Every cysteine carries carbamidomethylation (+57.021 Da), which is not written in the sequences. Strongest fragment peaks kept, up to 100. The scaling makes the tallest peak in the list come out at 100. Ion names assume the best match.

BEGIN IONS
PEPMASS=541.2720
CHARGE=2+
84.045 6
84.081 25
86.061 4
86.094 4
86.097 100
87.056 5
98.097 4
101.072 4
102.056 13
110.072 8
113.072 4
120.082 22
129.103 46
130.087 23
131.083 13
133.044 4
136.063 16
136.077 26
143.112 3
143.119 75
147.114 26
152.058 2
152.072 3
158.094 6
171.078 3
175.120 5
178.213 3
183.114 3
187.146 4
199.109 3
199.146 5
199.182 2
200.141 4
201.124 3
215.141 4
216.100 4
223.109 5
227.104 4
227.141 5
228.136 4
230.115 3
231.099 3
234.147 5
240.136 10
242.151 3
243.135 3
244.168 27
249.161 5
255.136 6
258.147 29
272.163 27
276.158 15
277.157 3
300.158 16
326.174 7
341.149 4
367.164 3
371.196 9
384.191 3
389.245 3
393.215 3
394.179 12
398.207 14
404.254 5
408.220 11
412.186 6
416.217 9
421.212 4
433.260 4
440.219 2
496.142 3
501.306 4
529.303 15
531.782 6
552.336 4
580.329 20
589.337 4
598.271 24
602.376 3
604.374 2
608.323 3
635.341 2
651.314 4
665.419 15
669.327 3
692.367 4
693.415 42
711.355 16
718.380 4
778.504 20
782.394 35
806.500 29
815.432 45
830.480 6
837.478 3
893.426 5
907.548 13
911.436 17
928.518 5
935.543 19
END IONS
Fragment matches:
y1	147.114
y2	244.168
y6	782.394
y7	911.436
b2	300.158
y1-H2O	129.103
y1-NH3	130.087
y2-NH3	227.141
y5-NH3	651.314
y7-H2O	893.426
a1	143.119
a2	272.163
imm E-H2O	84.045
imm K-NH3	84.081
imm N	87.056
imm E	102.056
imm F	120.082
imm Y	136.077
Suggested sequence: [Acetyl]-KENYFNPK (0.95)
Mods: acetylation on the N-terminus
Molecular formula: C50H72N12O15
Monoisotopic mass: 1080.5240 Da
Mass error: +5.0 ppm
Intensity explained: 36%
Bond coverage: 4 of 7
Precursor neutral mass: 1080.529 Da
Order not shown by the fragments: N3-N6

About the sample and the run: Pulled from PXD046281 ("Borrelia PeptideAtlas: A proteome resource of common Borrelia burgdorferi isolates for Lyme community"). This sample is of Borreliella burgdorferi origin. Experimental condition: run type: fraction series; strain: B31-5A4; extract: total proteome, high pH reversed-phase fractionation; fraction: fraction 1.